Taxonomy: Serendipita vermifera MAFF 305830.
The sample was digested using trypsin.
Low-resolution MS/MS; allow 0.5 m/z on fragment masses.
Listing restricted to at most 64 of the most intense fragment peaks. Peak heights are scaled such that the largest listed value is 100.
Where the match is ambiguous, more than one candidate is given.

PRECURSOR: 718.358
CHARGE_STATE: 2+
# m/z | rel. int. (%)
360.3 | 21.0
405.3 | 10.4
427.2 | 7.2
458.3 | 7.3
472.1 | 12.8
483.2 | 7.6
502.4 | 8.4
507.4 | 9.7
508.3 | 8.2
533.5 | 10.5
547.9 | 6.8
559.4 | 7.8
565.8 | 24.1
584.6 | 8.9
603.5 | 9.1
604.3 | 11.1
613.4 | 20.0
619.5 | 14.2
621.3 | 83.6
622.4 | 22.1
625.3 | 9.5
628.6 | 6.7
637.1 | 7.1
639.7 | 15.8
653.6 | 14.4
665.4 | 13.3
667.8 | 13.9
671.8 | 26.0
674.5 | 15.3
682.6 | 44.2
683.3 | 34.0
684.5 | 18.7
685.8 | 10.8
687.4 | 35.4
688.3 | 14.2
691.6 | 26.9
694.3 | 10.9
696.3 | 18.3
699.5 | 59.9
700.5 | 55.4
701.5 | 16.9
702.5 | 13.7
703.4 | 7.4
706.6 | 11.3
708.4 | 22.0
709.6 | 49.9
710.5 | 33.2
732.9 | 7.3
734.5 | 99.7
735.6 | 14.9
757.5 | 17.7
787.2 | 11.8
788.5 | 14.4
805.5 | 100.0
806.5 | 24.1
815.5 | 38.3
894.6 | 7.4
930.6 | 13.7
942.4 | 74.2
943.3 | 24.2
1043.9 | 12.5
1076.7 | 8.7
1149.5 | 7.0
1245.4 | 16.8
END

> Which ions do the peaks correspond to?
ion	m/z
y3+	360.3
y4+	507.4
y5+	621.3
y6+	734.5
y7+	805.5
y8+	942.4
y8++	472.1
y11++	639.7
b8+	815.5
b10+	1076.7
y7-NH3+	788.5
b6-H2O+	613.4
precursor-H2O++	709.6
y5+ M+1	622.4
y6+ M+1	735.6
y7+ M+1	806.5
y8+ M+1	943.3

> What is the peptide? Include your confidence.
1. TGFSTHAINFGQR, probability 0.99

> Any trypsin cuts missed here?
No missed cleavages.

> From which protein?
Glyoxal oxidase (M408DRAFT_73415, A0A0C2WIC0), residues 491 to 503.

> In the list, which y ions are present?
y3, y4, y5, y6, y7, y8 and y11.